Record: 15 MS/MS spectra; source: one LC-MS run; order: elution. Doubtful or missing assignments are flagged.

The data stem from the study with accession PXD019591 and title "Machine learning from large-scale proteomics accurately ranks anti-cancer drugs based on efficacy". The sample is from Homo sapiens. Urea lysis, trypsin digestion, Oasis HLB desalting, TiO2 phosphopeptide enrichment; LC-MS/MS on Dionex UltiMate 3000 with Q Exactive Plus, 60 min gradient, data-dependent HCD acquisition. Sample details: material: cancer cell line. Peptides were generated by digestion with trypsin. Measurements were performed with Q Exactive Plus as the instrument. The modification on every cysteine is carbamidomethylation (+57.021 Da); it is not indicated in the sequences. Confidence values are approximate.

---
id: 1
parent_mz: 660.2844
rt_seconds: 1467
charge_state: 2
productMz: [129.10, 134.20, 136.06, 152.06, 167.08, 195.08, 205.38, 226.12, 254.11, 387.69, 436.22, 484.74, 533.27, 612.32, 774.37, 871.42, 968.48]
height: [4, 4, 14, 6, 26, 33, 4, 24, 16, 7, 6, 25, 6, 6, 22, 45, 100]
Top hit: SS(ph)PPPPPSGSSSR
Confidence: 75%
Alternative assignments: S(ph)SPPPPPSGSSSR [15%]
Interpreted peaks, assuming the first: 254.11 [b3-H3PO4]; 387.69 [y8(2+)]; 436.22 [y4]; 484.74 [y10(2+)]; 533.27 [y11(2+)]; 774.37 [y8]; 871.42 [y9]; 968.48 [y10]

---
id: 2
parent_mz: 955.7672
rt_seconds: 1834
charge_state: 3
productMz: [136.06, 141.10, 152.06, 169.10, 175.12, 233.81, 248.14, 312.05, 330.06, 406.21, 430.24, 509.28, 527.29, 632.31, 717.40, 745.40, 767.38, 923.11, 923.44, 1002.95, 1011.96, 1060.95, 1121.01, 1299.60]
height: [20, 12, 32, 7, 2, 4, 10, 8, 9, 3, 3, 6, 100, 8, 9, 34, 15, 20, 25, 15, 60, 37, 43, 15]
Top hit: APPQTHLPSGASSGTGSASATHGGGS(ph)PPGTR
Confidence: 30%
Alternative assignments: APPQTHLPSGASSGTGSASAT(ph)HGGGSPPGTR [5%]
Interpreted peaks, assuming the first: 141.10 [a2]; 169.10 [b2]; 175.12 [y1]; 248.14 [b3-H2O]; 430.24 [y4]; 509.28 [y5-H2O]; 527.29 [y5]; 632.31 [b6]; 717.40 [a7]; 745.40 [b7]; 923.11 [precursor-H3PO4(3+)]; 923.44 [b21-H2O(2+)]; 1011.96 [y24-H3PO4(2+)]; 1060.95 [y24(2+)]; 1121.01 [b26-H3PO4(2+)]

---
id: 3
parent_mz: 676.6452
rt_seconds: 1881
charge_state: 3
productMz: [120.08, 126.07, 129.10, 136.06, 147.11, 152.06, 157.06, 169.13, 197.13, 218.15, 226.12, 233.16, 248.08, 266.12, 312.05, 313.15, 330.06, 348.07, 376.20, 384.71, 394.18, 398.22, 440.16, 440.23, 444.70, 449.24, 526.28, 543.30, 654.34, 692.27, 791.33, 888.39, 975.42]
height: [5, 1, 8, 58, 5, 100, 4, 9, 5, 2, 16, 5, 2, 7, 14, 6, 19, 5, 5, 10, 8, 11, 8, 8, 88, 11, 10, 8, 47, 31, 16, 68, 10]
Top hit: FIHQQPQSSSPVY(ph)GSSAK
Confidence: 99%
Modified residues: phosphorylation on Y13
Backbone bonds with an ion: 12 of 17
Interpreted peaks: 120.08 [immonium F]; 129.10 [y1-H2O]; 147.11 [y1]; 169.13 [internal PV-CO]; 197.13 [internal PV]; 218.15 [y2]; 226.12 [internal QP]; 233.16 [a2]; 266.12 [internal HQ]; 313.15 [internal PQS]; 376.20 [b6(2+)]; 394.18 [internal HQQ]; 398.22 [b3]; 440.16 [internal PVY(ph)]; 440.23 [b7(2+)]; 444.70 [y8(2+)]; 449.24 [y5]; 526.28 [b4]; 654.34 [b5]; 692.27 [y6]; 791.33 [y7]; 888.39 [y8]; 975.42 [y9]

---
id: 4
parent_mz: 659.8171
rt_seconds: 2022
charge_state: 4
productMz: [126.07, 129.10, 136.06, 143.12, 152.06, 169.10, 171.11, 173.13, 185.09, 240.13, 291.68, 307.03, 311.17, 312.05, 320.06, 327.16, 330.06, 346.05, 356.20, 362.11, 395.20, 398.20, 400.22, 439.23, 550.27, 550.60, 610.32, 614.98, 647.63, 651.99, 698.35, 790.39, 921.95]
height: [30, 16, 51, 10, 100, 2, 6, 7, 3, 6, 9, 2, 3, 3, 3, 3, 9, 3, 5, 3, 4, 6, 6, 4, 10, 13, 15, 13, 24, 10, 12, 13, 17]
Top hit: AVSPAAAQPPS(ph)PSSAEKPGDEPGRPR
Confidence: 50%
Alternative assignments: AVS(ph)PAAAQPPSPSSAEKPGDEPGRPR [10%]
Interpreted peaks, assuming the first: 143.12 [a2]; 171.11 [b2]; 240.13 [b3-H2O]; 291.68 [y5(2+)]; 311.17 [internal PAAA]; 356.20 [y6(2+)]; 362.11 [internal PPS(ph)]; 398.20 [internal KPGD]; 439.23 [internal PAAAQ]; 610.32 [y11-H2O(2+)]; 647.63 [y18(3+)]; 698.35 [y13(2+)]; 790.39 [y15(2+)]; 921.95 [y18-H3PO4(2+)]

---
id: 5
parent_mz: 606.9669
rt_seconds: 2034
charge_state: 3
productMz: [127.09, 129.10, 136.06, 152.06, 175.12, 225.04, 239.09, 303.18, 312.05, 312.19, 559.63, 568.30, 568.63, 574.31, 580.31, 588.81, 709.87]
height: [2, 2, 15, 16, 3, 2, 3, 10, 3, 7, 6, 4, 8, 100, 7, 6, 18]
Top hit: no reliable match

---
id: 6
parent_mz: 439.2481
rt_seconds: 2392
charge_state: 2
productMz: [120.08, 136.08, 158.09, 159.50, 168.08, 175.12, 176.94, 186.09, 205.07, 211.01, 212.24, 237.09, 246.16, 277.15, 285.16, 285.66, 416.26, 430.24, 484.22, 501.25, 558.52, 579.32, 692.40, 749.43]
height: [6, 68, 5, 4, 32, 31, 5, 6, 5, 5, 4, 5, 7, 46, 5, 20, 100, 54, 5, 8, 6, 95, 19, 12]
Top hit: none found

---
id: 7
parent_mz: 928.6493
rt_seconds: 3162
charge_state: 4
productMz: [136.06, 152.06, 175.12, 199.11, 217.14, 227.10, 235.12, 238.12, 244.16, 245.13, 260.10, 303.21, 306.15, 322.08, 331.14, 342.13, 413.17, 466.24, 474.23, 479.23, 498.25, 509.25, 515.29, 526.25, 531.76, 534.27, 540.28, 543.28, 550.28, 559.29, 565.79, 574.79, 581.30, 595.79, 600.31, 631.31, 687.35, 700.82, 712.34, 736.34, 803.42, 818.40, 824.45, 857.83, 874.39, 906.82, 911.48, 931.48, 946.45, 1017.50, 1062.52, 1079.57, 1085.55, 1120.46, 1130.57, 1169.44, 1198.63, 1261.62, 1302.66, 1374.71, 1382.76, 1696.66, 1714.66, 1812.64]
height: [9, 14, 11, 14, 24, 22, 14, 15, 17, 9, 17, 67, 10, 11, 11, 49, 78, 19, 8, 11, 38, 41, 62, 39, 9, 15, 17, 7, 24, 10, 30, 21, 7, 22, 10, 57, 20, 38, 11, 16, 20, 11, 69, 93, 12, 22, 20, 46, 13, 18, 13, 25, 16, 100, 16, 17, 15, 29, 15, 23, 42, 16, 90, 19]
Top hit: MLPHAPGVQMQAIPEDAIPEES(ph)GDEDEDDPDKR
Confidence: 90%
Modified residues: phosphorylation on S22
Backbone bonds with an ion: 13 of 32
Interpreted peaks: 175.12 [y1]; 199.11 [internal PE-CO]; 217.14 [a2]; 227.10 [internal PE]; 235.12 [internal PH]; 245.13 [b2]; 260.10 [internal QM]; 303.21 [y2]; 306.15 [internal PHA]; 331.14 [internal MQA]; 342.13 [internal PED]; 413.17 [internal PEDA]; 466.24 [b9(2+)]; 515.29 [y4]; 526.25 [internal PEDAI]; 531.76 [b10(2+)]; 550.28 [b5]; 559.29 [internal PHAPGV]; 595.79 [b11(2+)]; 631.31 [b12(2+)]; 803.42 [b8]; 857.83 [y15-H3PO4(2+)]; 874.39 [y7]; 906.82 [y15(2+)]; 931.48 [b9]; 1062.52 [b10]; 1120.46 [y20-H3PO4(2+)]; 1169.44 [y20(2+)]; 1261.62 [b12]; 1374.71 [b13]; 1696.66 [b31-NH3(2+)]; 1714.66 [y15-H3PO4]; 1812.64 [y15]

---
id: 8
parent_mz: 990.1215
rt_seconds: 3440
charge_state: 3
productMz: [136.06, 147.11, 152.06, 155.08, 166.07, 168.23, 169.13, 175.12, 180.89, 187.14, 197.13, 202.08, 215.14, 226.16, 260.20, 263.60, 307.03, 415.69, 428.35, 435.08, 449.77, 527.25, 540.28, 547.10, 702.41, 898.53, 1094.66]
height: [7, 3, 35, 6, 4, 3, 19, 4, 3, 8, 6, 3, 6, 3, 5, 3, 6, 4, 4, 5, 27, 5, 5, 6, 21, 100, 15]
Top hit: TLENS(ph)PISSCDTSDTEGPVPVNSAAVLK
Confidence: 50%
Alternative assignments: TLENSPIS(ph)SCDTSDTEGPVPVNSAAVLK [10%]; TLENSPISSCDTS(ph)DTEGPVPVNSAAVLK [10%]; TLENSPISS(ph)CDTSDTEGPVPVNSAAVLK [5%]
Interpreted peaks, assuming the first: 147.11 [y1]; 155.08 [internal GP]; 187.14 [a2]; 197.13 [b2-H2O]; 202.08 [internal NS]; 215.14 [b2]; 260.20 [y2]; 449.77 [y9(2+)]; 527.25 [b5-H3PO4]; 540.28 [internal PVNSAA]; 702.41 [y7]; 898.53 [y9]; 1094.66 [y11]

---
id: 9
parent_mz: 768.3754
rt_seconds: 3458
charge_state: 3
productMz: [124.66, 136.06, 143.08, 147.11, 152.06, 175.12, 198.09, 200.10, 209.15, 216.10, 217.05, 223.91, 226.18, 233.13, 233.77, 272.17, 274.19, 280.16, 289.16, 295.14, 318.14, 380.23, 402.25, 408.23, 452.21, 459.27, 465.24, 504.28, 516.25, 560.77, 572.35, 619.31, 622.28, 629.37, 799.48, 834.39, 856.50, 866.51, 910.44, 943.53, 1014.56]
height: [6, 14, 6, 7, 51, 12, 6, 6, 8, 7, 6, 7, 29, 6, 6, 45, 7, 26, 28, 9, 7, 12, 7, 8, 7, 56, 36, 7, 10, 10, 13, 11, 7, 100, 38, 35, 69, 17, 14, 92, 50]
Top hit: GAS(ph)PLGPGSAAGSGAAASGGLGLGLGGR
Confidence: 55%
Alternative assignments: GASPLGPGS(ph)AAGSGAAASGGLGLGLGGR [20%]; GASPLGPGSAAGS(ph)GAAASGGLGLGLGGR [20%]
Interpreted peaks, assuming the first: 143.08 [internal AA]; 175.12 [y1]; 198.09 [b3-H3PO4]; 200.10 [internal AAG]; 216.10 [internal GSA]; 289.16 [y3]; 295.14 [b4-H3PO4]; 402.25 [y4]; 408.23 [b5-H3PO4]; 459.27 [y5]; 465.24 [b6-H3PO4]; 572.35 [y6]; 629.37 [y7]; 799.48 [y9]; 856.50 [y10]; 943.53 [y11]; 1014.56 [y12]

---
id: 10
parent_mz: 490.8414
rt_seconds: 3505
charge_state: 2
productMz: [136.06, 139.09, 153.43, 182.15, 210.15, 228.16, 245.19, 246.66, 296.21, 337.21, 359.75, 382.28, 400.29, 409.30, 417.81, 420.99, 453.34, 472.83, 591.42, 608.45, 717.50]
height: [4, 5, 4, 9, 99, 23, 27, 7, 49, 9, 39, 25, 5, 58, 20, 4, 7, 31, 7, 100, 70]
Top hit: unknown

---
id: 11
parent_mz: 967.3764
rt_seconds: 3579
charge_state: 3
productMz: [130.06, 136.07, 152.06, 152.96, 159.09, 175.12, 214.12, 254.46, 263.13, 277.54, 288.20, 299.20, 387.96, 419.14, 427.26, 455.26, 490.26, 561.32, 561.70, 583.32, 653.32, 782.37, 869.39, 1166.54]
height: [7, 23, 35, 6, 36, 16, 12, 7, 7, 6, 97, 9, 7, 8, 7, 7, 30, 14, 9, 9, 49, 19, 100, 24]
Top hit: VGGLGAQGPS(ph)GSS(ph)EWEDEQSEYSDIR
Confidence: 25%
Alternative assignments: VGGLGAQGPS(ph)GS(ph)SEWEDEQSEYSDIR [25%]; VGGLGAQGPSGS(ph)S(ph)EWEDEQSEYSDIR [20%]; VGGLGAQGPS(ph)GSSEWEDEQS(ph)EYSDIR [5%]
Interpreted peaks, assuming the first: 159.09 [immonium W]; 175.12 [y1]; 214.12 [b3]; 288.20 [y2]; 427.26 [a6]; 455.26 [b6]; 490.26 [y4]; 583.32 [b7]; 653.32 [y5]; 782.37 [y6]; 869.39 [y7]

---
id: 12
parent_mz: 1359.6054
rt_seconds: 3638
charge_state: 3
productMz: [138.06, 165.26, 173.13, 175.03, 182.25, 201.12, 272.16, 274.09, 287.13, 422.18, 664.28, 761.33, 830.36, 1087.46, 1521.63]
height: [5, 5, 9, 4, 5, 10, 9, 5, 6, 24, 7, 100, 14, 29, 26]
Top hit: SLASQPTELNSEVLEQSQQSTSLTFGEGAES(ph)PGGQSCR
Confidence: 60%
Interpreted peaks: 173.13 [a2]; 201.12 [b2]; 272.16 [b3]; 287.13 [internal ASQ]; 422.18 [y3]; 664.28 [y6]; 761.33 [y7]; 830.36 [y8-H3PO4]; 1087.46 [y11-H3PO4]; 1521.63 [y15-H3PO4]

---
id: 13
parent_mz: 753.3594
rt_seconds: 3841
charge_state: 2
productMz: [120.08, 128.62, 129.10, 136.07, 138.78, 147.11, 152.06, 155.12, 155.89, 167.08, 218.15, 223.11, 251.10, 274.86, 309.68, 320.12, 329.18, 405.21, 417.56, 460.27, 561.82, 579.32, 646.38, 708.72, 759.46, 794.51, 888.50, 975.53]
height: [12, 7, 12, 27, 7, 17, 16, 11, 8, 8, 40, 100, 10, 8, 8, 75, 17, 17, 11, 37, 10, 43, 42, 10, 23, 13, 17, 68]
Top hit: not identified

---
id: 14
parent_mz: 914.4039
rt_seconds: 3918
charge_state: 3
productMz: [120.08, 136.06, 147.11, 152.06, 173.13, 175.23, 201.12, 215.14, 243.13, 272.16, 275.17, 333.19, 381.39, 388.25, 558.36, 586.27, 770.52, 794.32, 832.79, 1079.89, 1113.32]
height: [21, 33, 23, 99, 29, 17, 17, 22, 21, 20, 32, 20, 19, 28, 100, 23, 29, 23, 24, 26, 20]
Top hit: LEEEDEDEEDGESGCTFLVGLIQK
Confidence: 90%
Modified residues: only the fixed ones
Backbone bonds with an ion: 6 of 23
Interpreted peaks: 120.08 [immonium F]; 147.11 [y1]; 215.14 [a2]; 243.13 [b2]; 275.17 [y2]; 388.25 [y3]; 558.36 [y5]; 770.52 [y7]

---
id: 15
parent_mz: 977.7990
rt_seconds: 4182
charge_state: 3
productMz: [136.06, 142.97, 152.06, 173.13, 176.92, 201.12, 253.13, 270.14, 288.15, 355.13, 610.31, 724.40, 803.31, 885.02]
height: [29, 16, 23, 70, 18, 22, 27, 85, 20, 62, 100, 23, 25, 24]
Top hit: SLSFPILNPALSQPSQPS(ph)S(ph)PLPGSHGR
Confidence: 25%
Alternative assignments: SLSFPILNPALSQPS(ph)QPSS(ph)PLPGSHGR [15%]; SLSFPILNPALS(ph)QPSQPSS(ph)PLPGSHGR [10%]
Interpreted peaks, assuming the first: 173.13 [a2]; 201.12 [b2]; 270.14 [b3-H2O]; 288.15 [b3]; 610.31 [y6]